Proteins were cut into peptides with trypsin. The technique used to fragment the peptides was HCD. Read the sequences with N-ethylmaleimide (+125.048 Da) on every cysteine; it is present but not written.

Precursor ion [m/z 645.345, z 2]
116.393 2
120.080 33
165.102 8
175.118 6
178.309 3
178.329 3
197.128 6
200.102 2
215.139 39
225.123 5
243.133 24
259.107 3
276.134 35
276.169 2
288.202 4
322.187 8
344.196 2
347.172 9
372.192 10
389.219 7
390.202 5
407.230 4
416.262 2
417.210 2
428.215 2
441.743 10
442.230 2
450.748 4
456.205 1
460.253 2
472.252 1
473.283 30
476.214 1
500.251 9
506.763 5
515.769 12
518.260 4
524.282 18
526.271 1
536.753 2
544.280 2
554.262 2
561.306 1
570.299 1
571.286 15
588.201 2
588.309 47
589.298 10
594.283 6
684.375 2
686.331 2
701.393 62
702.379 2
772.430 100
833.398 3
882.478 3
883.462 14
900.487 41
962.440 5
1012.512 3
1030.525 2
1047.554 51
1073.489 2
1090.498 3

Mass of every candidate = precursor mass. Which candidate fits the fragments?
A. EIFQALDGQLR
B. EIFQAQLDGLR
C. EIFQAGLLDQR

A, EIFQALDGQLR.

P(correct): 0.99
Ion assignments: 120.080 (imm F) | 175.118 (y_1) | 200.102 (internal-QA) | 215.139 (a_2) | 225.123 (b_2-H2O) | 243.133 (b_2) | 276.134 (internal-FQ) | 288.202 (y_2) | 347.172 (internal-FQA) | 372.192 (b_3-H2O) | 389.219 (internal-IFQ) | 390.202 (b_3) | 416.262 (y_3) | 428.215 (internal-QALD) | 441.743 (y_8-H2O++) | 442.230 (y_8-NH3++) | 450.748 (y_8++) | 460.253 (internal-IFQA) | 473.283 (y_4) | 500.251 (b_4-H2O) | 515.769 (y_9-NH3++) | 518.260 (b_4) | 524.282 (y_9++) | 561.306 (a_5) | 570.299 (y_5-H2O) | 571.286 (b_5-H2O) | 588.309 (y_5) | 589.298 (b_5) | 684.375 (b_6-H2O) | 701.393 (y_6) | 702.379 (b_6) | 772.430 (y_7) | 882.478 (y_8-H2O) | 883.462 (y_8-NH3) | 900.487 (y_8) | 1030.525 (y_9-NH3) | 1047.554 (y_9)